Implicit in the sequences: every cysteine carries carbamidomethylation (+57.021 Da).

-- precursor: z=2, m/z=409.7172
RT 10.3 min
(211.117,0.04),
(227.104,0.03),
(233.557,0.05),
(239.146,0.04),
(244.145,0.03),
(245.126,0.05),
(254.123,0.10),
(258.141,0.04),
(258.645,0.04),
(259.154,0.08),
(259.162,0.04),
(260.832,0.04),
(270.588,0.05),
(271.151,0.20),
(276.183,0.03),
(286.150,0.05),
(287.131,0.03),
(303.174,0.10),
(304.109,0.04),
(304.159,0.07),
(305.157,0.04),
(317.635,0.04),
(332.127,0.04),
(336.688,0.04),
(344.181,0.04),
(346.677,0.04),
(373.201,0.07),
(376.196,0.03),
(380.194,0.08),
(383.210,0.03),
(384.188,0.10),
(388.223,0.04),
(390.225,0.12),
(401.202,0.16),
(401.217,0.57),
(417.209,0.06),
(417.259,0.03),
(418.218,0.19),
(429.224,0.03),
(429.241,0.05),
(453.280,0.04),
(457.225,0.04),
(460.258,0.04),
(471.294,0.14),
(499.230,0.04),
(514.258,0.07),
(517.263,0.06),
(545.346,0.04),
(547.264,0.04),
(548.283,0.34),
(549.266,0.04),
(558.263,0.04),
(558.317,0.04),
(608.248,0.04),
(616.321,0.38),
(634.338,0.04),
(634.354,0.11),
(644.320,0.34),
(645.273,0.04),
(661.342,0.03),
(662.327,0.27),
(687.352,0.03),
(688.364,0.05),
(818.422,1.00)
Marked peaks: 304.159 y2 +ER, 401.217 y3 +P, 548.283 y4 +F, 271.151 b3 +GGR, 418.218 b4 +F, 258.141 b5(2+) +P, 644.320 b6 +E, 286.150 y2-18, 287.131 y2-17, 383.210 y3-18, 384.188 y3-17, 687.352 y5-17, 344.181 y5-17(2+), 254.123 b3-17, 390.225 a4, 616.321 a6, 401.202 precursor-17(2+), 818.422 precursor
Proposed sequence: GGRFPER (very likely, 90%)
Calculated monoisotopic mass: 817.4195 Da | Error: +0.4 ppm | Cleavages seen: 4 of 6 | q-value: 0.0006 | Protein: N-succinylarginine dihydrolase 1 (astB1, Q9AAL4) | Position in protein: 199-205 | Species: Caulobacter vibrioides | Observed mass: 817.420 Da

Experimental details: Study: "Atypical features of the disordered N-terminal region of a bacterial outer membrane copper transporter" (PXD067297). Origin (species): Caulobacter vibrioides NA1000. Cleavage enzyme: trypsin. MS instrument: timsTOF Pro.